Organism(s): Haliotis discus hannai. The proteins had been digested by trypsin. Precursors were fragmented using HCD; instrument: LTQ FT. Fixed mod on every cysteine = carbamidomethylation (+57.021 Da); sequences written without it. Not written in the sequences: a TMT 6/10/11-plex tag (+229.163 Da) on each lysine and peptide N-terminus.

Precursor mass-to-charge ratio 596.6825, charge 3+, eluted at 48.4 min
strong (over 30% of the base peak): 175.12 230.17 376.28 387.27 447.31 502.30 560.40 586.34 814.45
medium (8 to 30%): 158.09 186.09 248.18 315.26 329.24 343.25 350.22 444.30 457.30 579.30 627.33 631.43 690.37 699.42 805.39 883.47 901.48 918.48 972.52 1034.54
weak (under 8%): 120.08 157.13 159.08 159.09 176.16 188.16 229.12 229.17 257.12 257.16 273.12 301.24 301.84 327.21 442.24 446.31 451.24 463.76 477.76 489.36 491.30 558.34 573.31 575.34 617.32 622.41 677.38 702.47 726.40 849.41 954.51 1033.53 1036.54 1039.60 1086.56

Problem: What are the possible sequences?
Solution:
1) VQELDSANAALAK, almost certain

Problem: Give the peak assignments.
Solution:
- 376.28: y(1)
- 447.31: y(2)
- 560.40: y(3)
- 631.43: y(4)
- 702.47: y(5)
- 329.24: b(1)
- 457.30: b(2)
- 586.34: b(3)
- 699.42: b(4)
- 814.45: b(5)
- 901.48: b(6)
- 972.52: b(7)
- 1086.56: b(8)
- 883.47: b(6)-18
- 954.51: b(7)-18
- 301.24: a(1)
- 558.34: a(3)
- 158.09: int(AN-28)
- 159.08: int(SA)
- 186.09: int(AN)
- 229.12: int(LD)
- 257.12: int(ANA)
- 273.12: int(SAN)
- 230.17: whole tag

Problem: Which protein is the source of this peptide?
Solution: Paramyosin (A0A286QYA2), residues 213 to 225.